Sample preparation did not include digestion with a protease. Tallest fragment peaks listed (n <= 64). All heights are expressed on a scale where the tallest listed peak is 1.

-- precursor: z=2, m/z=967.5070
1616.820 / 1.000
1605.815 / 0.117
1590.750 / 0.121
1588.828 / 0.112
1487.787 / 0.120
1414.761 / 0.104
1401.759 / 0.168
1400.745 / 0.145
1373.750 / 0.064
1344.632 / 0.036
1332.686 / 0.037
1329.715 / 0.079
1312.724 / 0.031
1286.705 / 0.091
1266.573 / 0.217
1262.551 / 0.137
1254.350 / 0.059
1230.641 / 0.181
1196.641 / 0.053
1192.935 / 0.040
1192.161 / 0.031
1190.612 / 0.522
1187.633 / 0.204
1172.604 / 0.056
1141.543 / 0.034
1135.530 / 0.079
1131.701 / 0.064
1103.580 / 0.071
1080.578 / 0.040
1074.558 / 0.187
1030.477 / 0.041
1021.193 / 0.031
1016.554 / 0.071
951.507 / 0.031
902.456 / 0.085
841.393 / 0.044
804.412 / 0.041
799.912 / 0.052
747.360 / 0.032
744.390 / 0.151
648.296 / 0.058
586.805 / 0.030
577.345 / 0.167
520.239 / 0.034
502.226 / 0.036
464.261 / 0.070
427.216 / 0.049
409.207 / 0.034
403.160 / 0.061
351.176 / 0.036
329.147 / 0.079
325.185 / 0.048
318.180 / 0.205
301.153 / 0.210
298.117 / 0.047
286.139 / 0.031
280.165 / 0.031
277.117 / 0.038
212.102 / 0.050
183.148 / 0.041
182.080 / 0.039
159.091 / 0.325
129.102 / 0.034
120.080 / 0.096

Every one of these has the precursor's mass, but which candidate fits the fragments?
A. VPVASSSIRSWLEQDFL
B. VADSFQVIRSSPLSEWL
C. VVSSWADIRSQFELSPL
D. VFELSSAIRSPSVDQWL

Pick B, VADSFQVIRSSPLSEWL.

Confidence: 99%
Peak identities:
318.180 y2
744.390 y6
1074.558 y9
1187.633 y10
1286.705 y11
1414.761 y12
286.139 b3
520.239 b5
648.296 b6
747.360 b7
1016.554 b9
1103.580 b10
1190.612 b11
1400.745 b13
1487.787 b14
1616.820 b15
502.226 b5-18
1172.604 b11-18
586.805 b11-18(2+)
799.912 b15-18(2+)
1588.828 a15
403.160 internal SEW
427.216 internal PLSE
120.080 F immonium
159.091 W immonium
1401.759 b13 13C
Further peaks fit a co-eluting peptide: VHNIIPEINAEVFQFY/2 at m/z 967.00, with y1 182.080, y2 329.147, b3 351.176, b4 464.261, b5 577.345, b11 1230.641, b12 1329.715